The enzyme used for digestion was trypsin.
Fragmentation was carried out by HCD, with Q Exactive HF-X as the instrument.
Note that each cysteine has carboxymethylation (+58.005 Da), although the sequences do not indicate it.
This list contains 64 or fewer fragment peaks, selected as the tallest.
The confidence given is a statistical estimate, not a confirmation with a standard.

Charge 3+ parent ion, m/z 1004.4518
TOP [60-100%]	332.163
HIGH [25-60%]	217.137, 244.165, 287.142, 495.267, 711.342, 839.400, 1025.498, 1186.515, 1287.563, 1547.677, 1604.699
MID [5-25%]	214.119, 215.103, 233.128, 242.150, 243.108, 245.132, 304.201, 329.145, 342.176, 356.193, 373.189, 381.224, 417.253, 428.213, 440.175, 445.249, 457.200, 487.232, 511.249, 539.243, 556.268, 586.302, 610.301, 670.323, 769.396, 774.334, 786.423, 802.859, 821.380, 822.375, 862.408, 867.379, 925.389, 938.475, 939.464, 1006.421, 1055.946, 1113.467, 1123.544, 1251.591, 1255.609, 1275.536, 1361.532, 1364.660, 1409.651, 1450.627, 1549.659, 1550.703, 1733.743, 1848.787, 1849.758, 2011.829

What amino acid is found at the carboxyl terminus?
K = lysine.

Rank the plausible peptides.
{"SIMIQNVDVYDEGPYTCSVQTDNHPK": 0.99}

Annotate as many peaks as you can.
214.12 int(NV); 215.10 int(VD); 217.14 int(IM-CO); 242.15 int(IQ); 243.11 int(QN); 244.17 y2; 245.13 int(IM); 329.15 int(NVD); 332.16 b3; 342.18 int(QNV); 356.19 int(IQN); 373.19 int(MIQ); 381.22 y3; 417.25 a4; 428.21 int(NVDV); 445.25 b4; 487.23 int(MIQN); 495.27 y4; 610.30 y5; 670.32 b6-NH3; 711.34 y6; 769.40 b7-NH3; 786.42 b7; 802.86 y14^2; 822.38 y7-NH3; 839.40 y7; 867.38 y15^2; 938.48 y8; 1006.42 y17^2; 1025.50 y9; 1055.95 y18^2; 1113.47 y19^2; 1186.52 y10; 1275.54 y22-NH3^2; 1287.56 y11; 1450.63 y12; 1547.68 y13; 1604.70 y14; 1733.74 y15; 1848.79 y16; 2011.83 y17

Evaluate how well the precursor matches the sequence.
The theoretical value, m/z 1004.4514, yields a relative error of +0.4 ppm.

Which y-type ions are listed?
y2, y3, y4, y5, y6, y7, y8, y9, y10, y11, y12, y13, y14, y15, y16, y17, y18 and y19.

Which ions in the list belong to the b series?
b3, b4 and b7.